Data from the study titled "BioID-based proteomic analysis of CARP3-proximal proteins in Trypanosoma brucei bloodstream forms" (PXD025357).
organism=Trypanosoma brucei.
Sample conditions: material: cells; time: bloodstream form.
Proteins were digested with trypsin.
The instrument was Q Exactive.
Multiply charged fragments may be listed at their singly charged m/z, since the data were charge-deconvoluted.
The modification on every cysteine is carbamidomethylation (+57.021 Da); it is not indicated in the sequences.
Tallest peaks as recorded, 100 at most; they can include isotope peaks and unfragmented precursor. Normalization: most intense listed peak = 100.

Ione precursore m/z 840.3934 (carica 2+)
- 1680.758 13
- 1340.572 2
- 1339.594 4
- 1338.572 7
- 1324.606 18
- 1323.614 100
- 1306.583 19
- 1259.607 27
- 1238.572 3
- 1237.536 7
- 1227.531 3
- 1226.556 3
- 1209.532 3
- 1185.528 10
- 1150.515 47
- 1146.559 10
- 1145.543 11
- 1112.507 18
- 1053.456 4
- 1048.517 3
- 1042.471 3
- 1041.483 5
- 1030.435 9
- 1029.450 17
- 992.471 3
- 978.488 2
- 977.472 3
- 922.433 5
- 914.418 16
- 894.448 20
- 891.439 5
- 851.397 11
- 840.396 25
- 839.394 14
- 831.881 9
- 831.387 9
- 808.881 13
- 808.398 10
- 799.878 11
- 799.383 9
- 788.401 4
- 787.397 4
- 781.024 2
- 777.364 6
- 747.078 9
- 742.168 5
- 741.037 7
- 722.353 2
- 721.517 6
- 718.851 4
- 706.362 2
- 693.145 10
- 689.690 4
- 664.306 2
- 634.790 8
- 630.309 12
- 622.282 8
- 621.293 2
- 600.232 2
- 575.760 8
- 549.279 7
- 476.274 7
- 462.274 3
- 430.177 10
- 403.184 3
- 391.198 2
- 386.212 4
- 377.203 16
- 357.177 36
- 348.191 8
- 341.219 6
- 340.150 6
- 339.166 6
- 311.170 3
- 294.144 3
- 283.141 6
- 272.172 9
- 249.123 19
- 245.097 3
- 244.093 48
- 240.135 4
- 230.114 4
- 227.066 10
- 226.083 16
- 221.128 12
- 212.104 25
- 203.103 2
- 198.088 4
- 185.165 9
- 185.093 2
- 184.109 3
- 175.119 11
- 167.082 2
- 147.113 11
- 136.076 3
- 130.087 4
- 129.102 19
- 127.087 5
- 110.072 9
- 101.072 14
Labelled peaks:
147.113,y1 +K
377.203,y3 +TE
476.274,y4 +V
706.362,y6 +TE
894.448,y8 +ST
1041.483,y9 +M(ox)
1112.507,y10 +A
1226.556,y11 +N
1323.614,y12 +P
718.851,y13++ +L
244.093,b2 +QD
357.177,b3 +L
129.102,y1-H2O
130.087,y1-NH3
1048.517,y10-CH4SO
1209.532,y11-NH3
1259.607,y12-CH4SO
1306.583,y12-NH3
226.083,b2-H2O
227.066,b2-NH3
339.166,b3-H2O
340.150,b3-NH3
621.293,b6-H2O
622.282,b6-NH3
101.072,a1
808.398,precursor-CH4SO++
831.387,precursor-H2O++
840.396,precursor++
283.141,PNA internal
430.177,PNAM(ox) internal
245.097,b2 iso1
831.881,precursor-H2O++ iso1
1324.606,y12 iso1
ID: QDLPNAM(ox)STTEVTEK, near certain
Chemical formula: C68H114N18O29S | Theoretical neutral mass: 1678.7720 Da | Precursor error: +0.2 ppm | Intensity explained: 50% | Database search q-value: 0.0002